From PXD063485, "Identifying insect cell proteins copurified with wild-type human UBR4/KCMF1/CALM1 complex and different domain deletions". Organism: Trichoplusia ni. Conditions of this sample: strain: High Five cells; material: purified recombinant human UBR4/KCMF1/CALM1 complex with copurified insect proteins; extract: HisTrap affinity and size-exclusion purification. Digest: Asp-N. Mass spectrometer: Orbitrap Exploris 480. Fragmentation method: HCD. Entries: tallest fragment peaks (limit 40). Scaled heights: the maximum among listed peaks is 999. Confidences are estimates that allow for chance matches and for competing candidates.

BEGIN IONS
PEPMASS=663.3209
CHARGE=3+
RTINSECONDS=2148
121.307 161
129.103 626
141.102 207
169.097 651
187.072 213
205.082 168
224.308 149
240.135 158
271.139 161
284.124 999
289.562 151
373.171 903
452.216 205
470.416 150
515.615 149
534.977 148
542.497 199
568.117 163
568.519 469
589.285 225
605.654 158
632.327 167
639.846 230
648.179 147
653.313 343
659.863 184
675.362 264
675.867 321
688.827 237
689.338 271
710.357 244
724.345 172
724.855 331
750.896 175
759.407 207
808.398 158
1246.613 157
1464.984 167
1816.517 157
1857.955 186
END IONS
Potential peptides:
#1 DKKKES[+79.9663]PAAAAQAAPAPADA, probability 65%
#2 another sequence or form, probability 35%
Measured neutral mass: 1986.941 Da
Ion assignments:
* 187.072 = y2-H2O
* 205.082 = y2
* 240.135 = int. PAA
* 271.139 = int. AAQ
* 284.124 = int. PAD
* 373.171 = y4
* 452.216 = int. PAPAD
* 589.285 = b11++
* 639.846 = b13-H3PO4++
* 653.313 = b12++
* 675.362 = b14-H3PO4++
* 675.867 = b14-H3PO4++ isotope
* 688.827 = b13++
* 724.345 = b14++
* 759.407 = b16-H3PO4++
* 808.398 = b16++